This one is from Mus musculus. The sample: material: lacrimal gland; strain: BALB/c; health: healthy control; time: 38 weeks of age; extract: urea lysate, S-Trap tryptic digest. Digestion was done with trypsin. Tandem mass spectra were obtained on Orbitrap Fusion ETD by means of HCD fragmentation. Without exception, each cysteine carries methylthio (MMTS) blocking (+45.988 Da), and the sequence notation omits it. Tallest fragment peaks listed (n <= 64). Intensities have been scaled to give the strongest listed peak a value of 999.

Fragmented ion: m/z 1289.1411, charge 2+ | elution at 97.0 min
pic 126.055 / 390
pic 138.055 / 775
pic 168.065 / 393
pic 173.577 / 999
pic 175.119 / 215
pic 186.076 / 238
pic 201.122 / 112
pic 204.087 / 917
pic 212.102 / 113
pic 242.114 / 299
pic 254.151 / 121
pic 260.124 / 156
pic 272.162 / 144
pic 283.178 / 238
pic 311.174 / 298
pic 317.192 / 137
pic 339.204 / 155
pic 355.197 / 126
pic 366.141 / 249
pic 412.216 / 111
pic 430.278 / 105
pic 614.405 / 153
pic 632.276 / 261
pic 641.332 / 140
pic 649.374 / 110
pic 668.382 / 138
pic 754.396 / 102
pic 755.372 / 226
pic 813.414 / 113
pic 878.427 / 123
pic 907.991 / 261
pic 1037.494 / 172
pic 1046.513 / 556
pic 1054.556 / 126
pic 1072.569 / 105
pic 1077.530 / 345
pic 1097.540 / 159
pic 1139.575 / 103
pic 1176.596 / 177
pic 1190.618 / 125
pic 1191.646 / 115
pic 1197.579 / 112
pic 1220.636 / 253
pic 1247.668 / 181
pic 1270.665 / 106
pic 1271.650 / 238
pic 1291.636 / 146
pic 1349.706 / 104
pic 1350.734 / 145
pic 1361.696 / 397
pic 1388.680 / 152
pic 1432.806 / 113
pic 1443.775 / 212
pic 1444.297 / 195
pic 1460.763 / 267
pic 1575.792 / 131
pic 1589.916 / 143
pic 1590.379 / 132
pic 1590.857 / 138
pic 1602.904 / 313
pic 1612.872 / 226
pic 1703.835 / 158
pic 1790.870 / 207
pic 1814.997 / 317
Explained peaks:
* 175.12 = y1 +R
* 317.19 = y3 +AA
* 430.28 = y4 +I
* 614.41 = y6 +AL
* 1077.53 = y10
* 1176.60 = y11 +V
* 1361.70 = y13 +AN
* 1460.76 = y14 +V
* 1575.79 = y15 +D
* 1703.84 = y17 +GA
* 1790.87 = y18 +S
* 1046.51 = y21 2+ +PGF
* 272.16 = b3 +LAS
* 1037.49 = y21-H2O 2+
* 254.15 = b3-H2O
Proposed sequence: LASLTPGFSGADVANVCNEAALIAAR (90%)
Modified residues: only the fixed ones; Precursor error: -2.0 ppm; Share of listed intensity explained: 23%; Backbone bonds with an ion: 13 of 25; Source protein: Mitochondrial inner membrane m-AAA protease component AFG3L2 (Afg3l2, Q8JZQ2)